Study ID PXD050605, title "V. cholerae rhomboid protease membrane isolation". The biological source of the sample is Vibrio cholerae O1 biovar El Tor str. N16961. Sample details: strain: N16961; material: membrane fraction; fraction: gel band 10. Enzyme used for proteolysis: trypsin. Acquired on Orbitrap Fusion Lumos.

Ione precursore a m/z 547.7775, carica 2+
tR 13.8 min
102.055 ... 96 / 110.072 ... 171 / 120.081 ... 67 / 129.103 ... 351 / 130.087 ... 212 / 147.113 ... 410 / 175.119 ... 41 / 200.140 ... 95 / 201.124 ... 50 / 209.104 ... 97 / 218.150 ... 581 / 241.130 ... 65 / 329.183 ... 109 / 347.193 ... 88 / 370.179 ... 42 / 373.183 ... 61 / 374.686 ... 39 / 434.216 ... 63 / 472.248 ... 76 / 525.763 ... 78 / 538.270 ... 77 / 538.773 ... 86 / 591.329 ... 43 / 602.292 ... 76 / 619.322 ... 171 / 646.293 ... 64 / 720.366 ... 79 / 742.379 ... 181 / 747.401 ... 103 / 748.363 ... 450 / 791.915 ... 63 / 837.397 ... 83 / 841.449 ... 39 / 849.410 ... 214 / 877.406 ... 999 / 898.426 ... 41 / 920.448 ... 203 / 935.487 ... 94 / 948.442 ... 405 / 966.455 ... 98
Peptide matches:
#1 TRDVFEEAK: confident
PTMs: none
Calculated monoisotopic mass: 1093.5404 Da
Mass error: +0.1 ppm
Bond coverage: 7 of 8
From protein: Cyclic GMP-AMP synthase (dncV, Q9KVG7)
Position in protein: 43-51
Species: Vibrio cholerae
Observed mass: 1093.540 Da
What each peak is: 102.055 [imm. E], 120.081 [imm. F], 129.103 [y1-H2O+], 130.087 [y1-NH3+], 147.113 [y1+], 200.140 [y2-H2O+], 201.124 [y2-NH3+], 218.150 [y2+], 241.130 [b2-NH3+], 329.183 [y3-H2O+], 347.193 [y3+], 373.183 [b3+], 374.686 [b6++], 472.248 [b4+], 538.773 [precursor-H2O++], 591.329 [a5+], 602.292 [b5-NH3+], 619.322 [b5+], 720.366 [a6+], 748.363 [b6+], 837.397 [y7+], 849.410 [a7+], 877.406 [b7+], 920.448 [a8+], 948.442 [b8+]